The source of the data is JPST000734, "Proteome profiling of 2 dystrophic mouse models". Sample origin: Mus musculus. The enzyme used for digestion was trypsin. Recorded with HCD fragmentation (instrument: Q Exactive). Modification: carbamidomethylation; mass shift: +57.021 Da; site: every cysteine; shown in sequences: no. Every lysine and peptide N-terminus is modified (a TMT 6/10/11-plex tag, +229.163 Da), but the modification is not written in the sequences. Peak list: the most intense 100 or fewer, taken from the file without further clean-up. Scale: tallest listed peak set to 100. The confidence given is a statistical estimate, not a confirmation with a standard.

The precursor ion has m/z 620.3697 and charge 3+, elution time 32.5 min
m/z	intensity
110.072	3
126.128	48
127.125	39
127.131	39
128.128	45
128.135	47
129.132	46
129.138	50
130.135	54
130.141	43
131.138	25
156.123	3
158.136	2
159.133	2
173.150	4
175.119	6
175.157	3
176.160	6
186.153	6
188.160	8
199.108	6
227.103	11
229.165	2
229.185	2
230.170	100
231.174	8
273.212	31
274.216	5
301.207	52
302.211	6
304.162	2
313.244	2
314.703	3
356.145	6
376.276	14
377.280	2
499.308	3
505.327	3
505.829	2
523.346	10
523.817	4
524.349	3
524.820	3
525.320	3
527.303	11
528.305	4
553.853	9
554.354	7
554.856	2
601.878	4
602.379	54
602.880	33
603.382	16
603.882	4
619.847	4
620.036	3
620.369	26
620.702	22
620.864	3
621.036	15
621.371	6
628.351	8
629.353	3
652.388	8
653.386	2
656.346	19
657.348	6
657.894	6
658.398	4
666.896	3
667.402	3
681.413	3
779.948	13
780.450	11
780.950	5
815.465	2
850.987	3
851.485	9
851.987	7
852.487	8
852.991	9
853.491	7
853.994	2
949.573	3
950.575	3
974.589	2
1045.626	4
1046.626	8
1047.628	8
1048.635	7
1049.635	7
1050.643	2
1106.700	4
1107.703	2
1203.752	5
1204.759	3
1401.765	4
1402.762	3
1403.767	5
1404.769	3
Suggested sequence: APEEPPKEFK [high, 99%]
Mods: only the fixed ones
Calculated monoisotopic mass: 1858.0809 Da
Matched intensity: 84%
Cleavages seen: 8 of 9
Species: Mus musculus
Order taken from the database: P2-E3
Peaks accounted for: 376.276 y1, 523.346 y2, 652.388 y3, 505.327 y4^2, 1106.700 y5, 553.853 y5^2, 1203.752 y6, 602.379 y6^2, 666.896 y7^2, 779.948 y9^2, 301.207 b1, 527.303 b3, 656.346 b4, 657.894 y7-18^2, 273.212 a1, 499.308 a3, 628.351 a4, 620.369 prec^3, 199.108 PE-28 internal, 227.103 PE internal, 356.145 PEE internal, 681.413 EPPK internal, 230.170 whole tag, 126.128 reporter ion, 127.125 reporter ion, 127.131 reporter ion, 128.128 reporter ion, 128.135 reporter ion, 129.132 reporter ion, 129.138 reporter ion, 130.135 reporter ion, 130.141 reporter ion, 131.138 reporter ion, 231.174 whole tag iso1, 274.216 a1 iso1, 302.211 b1 iso1, 377.280 y1 iso1, 505.829 y4^2 iso1, 524.349 y2 iso1, 528.305 b3 iso1, 554.354 y5^2 iso1, 554.856 y5^2 iso2, 602.880 y6^2 iso1, 603.382 y6^2 iso2, 603.882 y6^2 iso3, 620.702 prec^3 iso1, 621.036 prec^3 iso2, 621.371 prec^3 iso3, 629.353 a4 iso1, 653.386 y3 iso1, 657.348 b4 iso1, 658.398 y7-18^2 iso1, 667.402 y7^2 iso1, 780.450 y9^2 iso1, 780.950 y9^2 iso2, 1107.703 y5 iso1, 1204.759 y6 iso1